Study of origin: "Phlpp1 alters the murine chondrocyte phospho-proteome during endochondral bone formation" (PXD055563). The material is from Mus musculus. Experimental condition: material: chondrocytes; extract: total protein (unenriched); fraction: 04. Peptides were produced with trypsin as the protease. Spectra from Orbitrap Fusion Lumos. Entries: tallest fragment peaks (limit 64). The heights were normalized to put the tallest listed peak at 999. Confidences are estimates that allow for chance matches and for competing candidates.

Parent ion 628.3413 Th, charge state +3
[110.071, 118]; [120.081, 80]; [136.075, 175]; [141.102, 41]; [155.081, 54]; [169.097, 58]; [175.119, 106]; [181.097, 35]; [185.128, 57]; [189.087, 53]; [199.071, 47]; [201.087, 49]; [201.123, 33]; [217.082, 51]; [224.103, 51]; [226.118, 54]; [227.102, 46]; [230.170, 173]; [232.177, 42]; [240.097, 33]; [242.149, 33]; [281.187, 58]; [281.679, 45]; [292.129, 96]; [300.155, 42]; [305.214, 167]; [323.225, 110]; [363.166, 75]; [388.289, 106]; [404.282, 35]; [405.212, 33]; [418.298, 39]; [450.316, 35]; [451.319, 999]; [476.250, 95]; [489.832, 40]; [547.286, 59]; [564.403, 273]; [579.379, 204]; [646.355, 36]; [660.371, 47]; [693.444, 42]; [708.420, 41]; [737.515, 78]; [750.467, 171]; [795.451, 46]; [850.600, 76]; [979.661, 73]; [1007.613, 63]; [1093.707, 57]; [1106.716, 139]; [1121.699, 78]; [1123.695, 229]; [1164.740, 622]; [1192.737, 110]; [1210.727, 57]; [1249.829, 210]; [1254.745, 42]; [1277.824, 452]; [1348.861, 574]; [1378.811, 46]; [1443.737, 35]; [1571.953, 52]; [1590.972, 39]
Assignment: IAYQLAVEAESEQK(+304.21)
Conf.: very strong
Calculated monoisotopic mass: 1882.0008 Da | Mass error: +0.6 ppm | Bonds covered: 7 of 13 | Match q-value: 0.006 | Protein match: Coatomer subunit beta' (Copb2, O55029) | Observed mass: 1882.002 Da | Order not fixed by the main ion series: I1-A2, Y3-Q4, L5-A6, V7-E10
Peak assignments:
* 136.08 = imm. Y
* 185.13 = b2
* 281.68 = y2-NH3++
* 300.16 = int(AVE)
* 305.21 = whole tag
* 363.17 = int(AYQ)
* 405.21 = int(YQL)
* 451.32 = y1
* 476.25 = b4
* 579.38 = y2
* 660.37 = b6
* 708.42 = y3
* 795.45 = y4